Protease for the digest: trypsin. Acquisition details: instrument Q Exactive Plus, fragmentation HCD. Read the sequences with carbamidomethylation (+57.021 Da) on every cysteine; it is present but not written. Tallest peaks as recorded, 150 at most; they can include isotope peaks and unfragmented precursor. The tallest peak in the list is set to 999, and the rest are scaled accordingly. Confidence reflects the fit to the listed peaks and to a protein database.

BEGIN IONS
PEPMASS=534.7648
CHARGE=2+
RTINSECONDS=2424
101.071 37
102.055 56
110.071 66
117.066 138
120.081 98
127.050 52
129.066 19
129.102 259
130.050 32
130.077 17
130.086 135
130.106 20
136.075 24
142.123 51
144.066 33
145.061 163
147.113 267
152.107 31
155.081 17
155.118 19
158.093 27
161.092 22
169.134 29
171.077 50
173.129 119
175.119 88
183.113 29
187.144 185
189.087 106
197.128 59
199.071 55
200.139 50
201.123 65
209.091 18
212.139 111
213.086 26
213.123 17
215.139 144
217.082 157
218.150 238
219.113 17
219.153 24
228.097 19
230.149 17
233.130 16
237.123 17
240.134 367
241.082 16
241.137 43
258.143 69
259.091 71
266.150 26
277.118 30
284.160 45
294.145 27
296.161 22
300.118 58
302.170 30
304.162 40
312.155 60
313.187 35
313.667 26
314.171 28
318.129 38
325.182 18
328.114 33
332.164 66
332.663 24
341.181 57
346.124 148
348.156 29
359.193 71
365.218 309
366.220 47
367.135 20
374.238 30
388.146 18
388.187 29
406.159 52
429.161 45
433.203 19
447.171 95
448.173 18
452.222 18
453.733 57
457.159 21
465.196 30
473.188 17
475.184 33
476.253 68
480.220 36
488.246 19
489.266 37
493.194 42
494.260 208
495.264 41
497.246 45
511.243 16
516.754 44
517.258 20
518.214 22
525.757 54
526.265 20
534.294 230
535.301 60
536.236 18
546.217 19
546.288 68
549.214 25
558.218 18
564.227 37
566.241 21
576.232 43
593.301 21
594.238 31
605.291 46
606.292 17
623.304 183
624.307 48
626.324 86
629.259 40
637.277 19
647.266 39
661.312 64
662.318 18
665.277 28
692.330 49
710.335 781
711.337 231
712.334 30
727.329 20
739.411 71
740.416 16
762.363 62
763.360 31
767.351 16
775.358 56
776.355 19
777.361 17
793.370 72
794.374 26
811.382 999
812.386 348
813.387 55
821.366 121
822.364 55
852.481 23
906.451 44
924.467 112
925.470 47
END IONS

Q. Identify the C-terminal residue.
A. Lysine, i.e. K.

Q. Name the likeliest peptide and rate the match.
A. GSLTSEEFAK
Est. probability: 99%

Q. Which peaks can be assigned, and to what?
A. [(102.055, "imm. E"), (117.066, "a2"), (120.081, "imm. F"), (127.050, "b2-H2O"), (129.102, "y1-H2O"), (130.086, "y1-NH3"), (145.061, "b2"), (147.113, "y1"), (161.092, "TS-CO internal"), (171.077, "TS-H2O internal"), (187.144, "LT-CO internal"), (189.087, "TS internal"), (197.128, "LT-H2O internal"), (199.071, "SE-H2O internal"), (200.139, "y2-H2O"), (201.123, "y2-NH3"), (215.139, "LT internal"), (217.082, "SE internal"), (218.150, "y2"), (219.113, "FA internal"), (219.153, "y2 13C"), (230.149, "a3"), (240.134, "b3-H2O"), (241.082, "EE-H2O internal"), (241.137, "b3-H2O 13C"), (258.143, "b3"), (259.091, "EE internal"), (277.118, "EF internal"), (284.160, "SLT-H2O internal"), (300.118, "TSE-H2O internal"), (302.170, "SLT internal"), (312.155, "y5++"), (318.129, "TSE internal"), (328.114, "SEE-H2O internal"), (341.181, "b4-H2O"), (346.124, "SEE internal"), (348.156, "EFA internal"), (359.193, "b4"), (365.218, "y3"), (366.220, "y3 13C"), (406.159, "EEF internal"), (447.171, "TSEE internal"), (448.173, "TSEE internal 13C"), (453.733, "y8-H2O++"), (476.253, "y4-H2O"), (493.194, "SEEF internal"), (494.260, "y4"), (495.264, "y4 13C"), (497.246, "y9-H2O++"), (525.757, "parent-H2O++"), (605.291, "y5-H2O"), (606.292, "y5-H2O 13C"), (623.304, "y5"), (624.307, "y5 13C"), (692.330, "y6-H2O"), (710.335, "y6"), (711.337, "y6 13C"), (712.334, "y6 13C2"), (793.370, "y7-H2O"), (794.374, "y7-H2O 13C"), (811.382, "y7"), (812.386, "y7 13C"), (813.387, "y7 13C2"), (906.451, "y8-H2O"), (924.467, "y8"), (925.470, "y8 13C")]
Probably co-isolated: NKHEAM(ox)ITDLEER, charge 3, m/z 534.59; its peaks: y1 175.119, y2 304.162, y3 433.203, y4 546.288, y5 661.312, y6 762.363